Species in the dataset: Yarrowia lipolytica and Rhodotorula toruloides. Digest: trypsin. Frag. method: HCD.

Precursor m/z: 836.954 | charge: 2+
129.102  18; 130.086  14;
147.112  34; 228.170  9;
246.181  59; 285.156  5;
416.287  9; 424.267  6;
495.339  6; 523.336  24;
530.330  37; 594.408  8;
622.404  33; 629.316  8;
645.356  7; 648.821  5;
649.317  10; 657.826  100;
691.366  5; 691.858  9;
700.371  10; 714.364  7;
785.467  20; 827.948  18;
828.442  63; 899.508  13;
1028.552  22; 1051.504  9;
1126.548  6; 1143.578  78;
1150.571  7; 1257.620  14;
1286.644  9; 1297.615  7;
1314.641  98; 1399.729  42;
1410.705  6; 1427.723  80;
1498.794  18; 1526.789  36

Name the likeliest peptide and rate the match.
RGPLVVYNEDNGIVK
Match probability: 0.99

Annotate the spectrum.
b12^2 657.83
b12 1314.64
b13 1427.72
b10 1143.58
prec-NH3^2 828.44
y2 246.18
a13 1399.73
y5 530.33
b14 1526.79
y1 147.11
b6 622.40
b5 523.34
b9 1028.55
b7 785.47
y1-H2O 129.10
y14-H2O 1498.79
prec-H2O^2 827.95
y1-NH3 130.09
b11 1257.62
b8 899.51
b12-NH3^2 649.32
a12 1286.64
y4 416.29
y9 1051.50
y2-H2O 228.17
b11^2 629.32
a6 594.41
b12-NH3 1297.62
y6 645.36
y10 1150.57
b13^2 714.36
b13-NH3 1410.71
a5 495.34
b4 424.27
b10-NH3 1126.55
int(NGI) 285.16
b12-H2O^2 648.82

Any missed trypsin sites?
1 skipped, after R1.